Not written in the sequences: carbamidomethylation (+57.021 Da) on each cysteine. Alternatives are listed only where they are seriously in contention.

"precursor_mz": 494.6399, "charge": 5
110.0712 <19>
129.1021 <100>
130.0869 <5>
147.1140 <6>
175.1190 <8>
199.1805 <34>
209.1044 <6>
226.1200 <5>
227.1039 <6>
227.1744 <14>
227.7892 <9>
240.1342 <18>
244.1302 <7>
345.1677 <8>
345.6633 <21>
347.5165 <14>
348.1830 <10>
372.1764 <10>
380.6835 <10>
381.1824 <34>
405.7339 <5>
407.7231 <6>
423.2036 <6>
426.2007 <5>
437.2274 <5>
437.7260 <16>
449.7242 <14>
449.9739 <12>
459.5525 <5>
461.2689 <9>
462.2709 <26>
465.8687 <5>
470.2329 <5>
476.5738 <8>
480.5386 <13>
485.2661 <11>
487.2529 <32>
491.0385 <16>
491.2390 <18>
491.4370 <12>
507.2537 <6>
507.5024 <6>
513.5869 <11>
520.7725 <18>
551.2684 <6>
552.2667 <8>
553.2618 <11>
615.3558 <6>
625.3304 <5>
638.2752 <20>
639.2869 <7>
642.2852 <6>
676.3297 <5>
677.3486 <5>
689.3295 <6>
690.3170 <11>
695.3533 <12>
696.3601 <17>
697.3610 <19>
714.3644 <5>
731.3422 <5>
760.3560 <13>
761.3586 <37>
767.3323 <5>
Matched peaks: 147.11 y(1); 487.25 y(4); 244.13 y(4)²⁺; 615.36 y(5); 407.72 y(7)²⁺; 520.77 y(9)²⁺; 347.52 y(9)³⁺; 714.36 y(13)²⁺; 476.57 y(13)³⁺; 129.10 y(1)-H2O; 130.09 y(1)-NH3; 470.23 y(4)-NH3; 426.20 b(4)-H2O; 638.28 b(6)-H2O; 767.33 b(7)-H2O; 642.29 b(12)-H2O²⁺; 491.04 p-H2O⁵⁺; 491.24 p-NH3⁵⁺; 491.44 p-NH3⁵⁺ 13C
Plausible peptides:
1) EGEKPDEKESGDKPEAQKPNEK (90%)
Modified residues: none
Cleavages seen: 6 of 21
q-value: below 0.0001
From protein: Hypoxia up-regulated protein 1 (Hyou1, Q9JKR6)
Location: 648-669
Taxon: Mus musculus
Measured neutral mass: 2468.163 Da

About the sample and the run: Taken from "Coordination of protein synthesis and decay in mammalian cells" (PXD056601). Sample: Mus musculus. The proteins underwent trypsin digestion. Acquisition details: instrument Orbitrap Exploris 480, fragmentation HCD.